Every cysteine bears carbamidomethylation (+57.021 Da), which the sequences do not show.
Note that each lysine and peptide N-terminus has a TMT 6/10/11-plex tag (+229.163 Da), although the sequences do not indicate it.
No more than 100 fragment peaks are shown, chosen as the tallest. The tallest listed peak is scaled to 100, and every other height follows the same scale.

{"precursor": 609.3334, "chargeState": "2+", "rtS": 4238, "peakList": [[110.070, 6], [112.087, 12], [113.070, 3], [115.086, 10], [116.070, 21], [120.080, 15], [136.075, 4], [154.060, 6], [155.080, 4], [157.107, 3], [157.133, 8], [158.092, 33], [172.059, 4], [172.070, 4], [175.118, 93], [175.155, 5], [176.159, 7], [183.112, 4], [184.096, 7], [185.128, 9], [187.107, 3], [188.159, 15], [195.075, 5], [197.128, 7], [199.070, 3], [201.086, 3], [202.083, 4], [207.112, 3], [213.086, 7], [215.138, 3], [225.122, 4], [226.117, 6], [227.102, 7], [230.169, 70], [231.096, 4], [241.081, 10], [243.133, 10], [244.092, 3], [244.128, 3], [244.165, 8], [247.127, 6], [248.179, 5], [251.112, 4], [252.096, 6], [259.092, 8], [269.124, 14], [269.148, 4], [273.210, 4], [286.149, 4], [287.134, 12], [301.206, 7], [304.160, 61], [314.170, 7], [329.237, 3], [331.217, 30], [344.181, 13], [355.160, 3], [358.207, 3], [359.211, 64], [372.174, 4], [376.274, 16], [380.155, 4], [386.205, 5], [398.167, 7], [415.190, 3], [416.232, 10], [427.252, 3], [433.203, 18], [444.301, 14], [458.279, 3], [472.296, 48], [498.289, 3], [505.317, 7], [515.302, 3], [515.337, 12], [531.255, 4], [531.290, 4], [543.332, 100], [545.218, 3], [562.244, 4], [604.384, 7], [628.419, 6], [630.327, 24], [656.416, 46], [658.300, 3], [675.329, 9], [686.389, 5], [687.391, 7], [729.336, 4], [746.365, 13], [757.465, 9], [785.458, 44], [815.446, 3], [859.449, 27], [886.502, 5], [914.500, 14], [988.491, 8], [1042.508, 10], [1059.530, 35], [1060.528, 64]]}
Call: ELALEEER, 99%
Modified residues: only the fixed ones
Theoretical neutral mass: 1216.6502 Da
Precursor error: +1.7 ppm
Share of listed intensity explained: 63%
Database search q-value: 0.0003
Taxon: Homo sapiens
Measured neutral mass: 1216.652 Da
Order not shown by the fragments: none
What each peak is: {"543.33": "b3", "175.12": "y1", "230.17": "intact tag", "359.21": "b1", "304.16": "y2", "472.30": "b2", "656.42": "b4", "785.46": "b5", "158.09": "y1-NH3", "331.22": "a1", "859.45": "y7", "433.20": "y3", "914.50": "b6", "444.30": "a2", "746.37": "y6", "112.09": "R-NH3 immonium", "515.34": "a3", "287.13": "y2-NH3", "241.08": "int(EE-H2O)", "243.13": "int(LE)", "185.13": "int(LA)", "757.47": "a5", "675.33": "y5", "259.09": "int(EE)", "157.13": "int(LA-CO)", "314.17": "int(ALE)", "628.42": "a4", "886.50": "a6", "286.15": "y2-H2O", "225.12": "int(LE-H2O)", "372.17": "int(LEE)", "231.10": "int(EE-CO)", "562.24": "y4", "729.34": "y6-NH3", "157.11": "y1-H2O", "427.25": "int(LALE)", "215.14": "int(LE-CO)", "545.22": "y4-NH3", "658.30": "y5-NH3", "415.19": "y3-H2O"}

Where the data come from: Sample organism: Homo sapiens. Recorded for this sample: strain: KKU-213; material: biliary tract cancer cells; extract: whole proteome. Digestion of the proteins employed trypsin. Tandem mass spectra were obtained on Q Exactive.